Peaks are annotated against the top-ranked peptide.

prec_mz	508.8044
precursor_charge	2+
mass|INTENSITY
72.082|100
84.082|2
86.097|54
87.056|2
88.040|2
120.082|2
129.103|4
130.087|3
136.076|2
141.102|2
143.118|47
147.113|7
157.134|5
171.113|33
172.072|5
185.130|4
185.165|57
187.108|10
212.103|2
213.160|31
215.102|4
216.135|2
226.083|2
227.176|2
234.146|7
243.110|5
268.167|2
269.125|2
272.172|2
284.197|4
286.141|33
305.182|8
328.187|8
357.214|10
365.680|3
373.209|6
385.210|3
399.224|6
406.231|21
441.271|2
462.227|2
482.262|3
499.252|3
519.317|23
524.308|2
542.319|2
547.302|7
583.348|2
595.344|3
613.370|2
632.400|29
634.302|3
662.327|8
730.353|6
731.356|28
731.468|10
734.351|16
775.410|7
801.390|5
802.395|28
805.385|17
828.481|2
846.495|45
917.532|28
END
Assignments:
| m/z | ion |
|---|---|
| 147.11 | y1 |
| 234.15 | y2 |
| 305.18 | y3 |
| 406.23 | y4 |
| 519.32 | y5 |
| 632.40 | y6 |
| 731.47 | y7 |
| 846.50 | y8 |
| 917.53 | y9 |
| 171.11 | b2 |
| 286.14 | b3 |
| 385.21 | b4 |
| 129.10 | y1-H2O |
| 130.09 | y1-NH3 |
| 216.14 | y2-H2O |
| 828.48 | y8-H2O |
| 143.12 | a2 |
| 357.21 | a4 |
| 185.17 | internal VI-CO |
| 187.11 | internal DV-CO |
| 213.16 | internal VI |
| 215.10 | internal DV |
| 227.18 | internal II |
| 328.19 | internal DVI |
| 373.21 | internal ITAS |
| 399.22 | internal ADVI |
| 441.27 | internal DVII |
| 72.08 | imm(V) |
| 84.08 | imm(K-NH3) |
| 86.10 | imm(L/I) |
| 88.04 | imm(D) |
Top candidate: VADVIITASK
ID confidence: secure
Not ruled out: -
Mods: none
Explained intensity: 76%
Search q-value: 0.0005
From protein: AB hydrolase-1 domain-containing protein (Fjoh_4027, A5FCM6)
Position in protein: 245-254
Order not fixed by the main ion series: none

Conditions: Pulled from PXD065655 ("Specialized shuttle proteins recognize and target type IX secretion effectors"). Sample source (organism): Flavobacterium johnsoniae. Enzyme used for proteolysis: trypsin. These spectra were measured on Q Exactive Plus. Multiply charged fragments may be listed at their singly charged m/z, since the data were charge-deconvoluted.